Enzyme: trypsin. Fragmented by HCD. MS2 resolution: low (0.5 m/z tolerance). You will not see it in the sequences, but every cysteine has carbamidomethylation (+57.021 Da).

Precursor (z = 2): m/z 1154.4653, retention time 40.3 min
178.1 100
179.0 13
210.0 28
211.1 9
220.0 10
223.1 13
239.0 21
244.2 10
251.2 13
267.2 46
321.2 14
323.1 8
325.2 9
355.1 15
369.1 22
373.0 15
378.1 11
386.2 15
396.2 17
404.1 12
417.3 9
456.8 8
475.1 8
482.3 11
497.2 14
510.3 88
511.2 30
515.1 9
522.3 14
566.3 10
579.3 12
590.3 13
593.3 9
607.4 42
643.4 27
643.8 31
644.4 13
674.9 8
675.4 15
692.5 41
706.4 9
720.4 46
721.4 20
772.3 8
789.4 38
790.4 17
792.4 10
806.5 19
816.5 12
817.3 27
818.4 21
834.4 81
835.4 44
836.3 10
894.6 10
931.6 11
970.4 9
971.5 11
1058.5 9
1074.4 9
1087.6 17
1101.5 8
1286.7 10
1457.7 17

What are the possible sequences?
HEENPINPGVDQCCTSSYSN
ID confidence: 99%

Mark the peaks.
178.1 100 unassigned
179.0 13 unassigned
210.0 28 unassigned
211.1 9 unassigned
220.0 10 y2+
223.1 13 unassigned
239.0 21 unassigned
244.2 10 unassigned
251.2 13 unassigned
267.2 46 b2+
321.2 14 unassigned
323.1 8 unassigned
325.2 9 unassigned
355.1 15 unassigned
369.1 22 unassigned
373.0 15 unassigned
378.1 11 unassigned
386.2 15 unassigned
396.2 17 b3+
404.1 12 unassigned
417.3 9 unassigned
456.8 8 unassigned
475.1 8 unassigned
482.3 11 a4+
497.2 14 unassigned
510.3 88 b4+
511.2 30 b4+ 13C
515.1 9 unassigned
522.3 14 unassigned
566.3 10 unassigned
579.3 12 a5+
590.3 13 b5-NH3+
593.3 9 unassigned
607.4 42 b5+
643.4 27 unassigned
643.8 31 unassigned
644.4 13 unassigned
674.9 8 unassigned
675.4 15 unassigned
692.5 41 a6+
706.4 9 unassigned
720.4 46 b6+
721.4 20 b6+ 13C
772.3 8 unassigned
789.4 38 unassigned
790.4 17 unassigned
792.4 10 unassigned
806.5 19 a7+
816.5 12 b7-H2O+
817.3 27 b7-NH3+
818.4 21 unassigned
834.4 81 b7+
835.4 44 b7+ 13C
836.3 10 unassigned
894.6 10 unassigned
931.6 11 b8+
970.4 9 b9-H2O+
971.5 11 b9-NH3+
1058.5 9 unassigned
1074.4 9 unassigned
1087.6 17 b10+
1101.5 8 unassigned
1286.7 10 unassigned
1457.7 17 unassigned

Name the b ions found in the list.
b2, b3, b4, b5, b6, b7, b8 and b10.

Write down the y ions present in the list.
y2.

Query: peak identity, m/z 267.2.
m/z 267.2: b2+, the first 2 residues (HE), charge 1+.

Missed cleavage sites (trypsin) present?
The peptide contains none.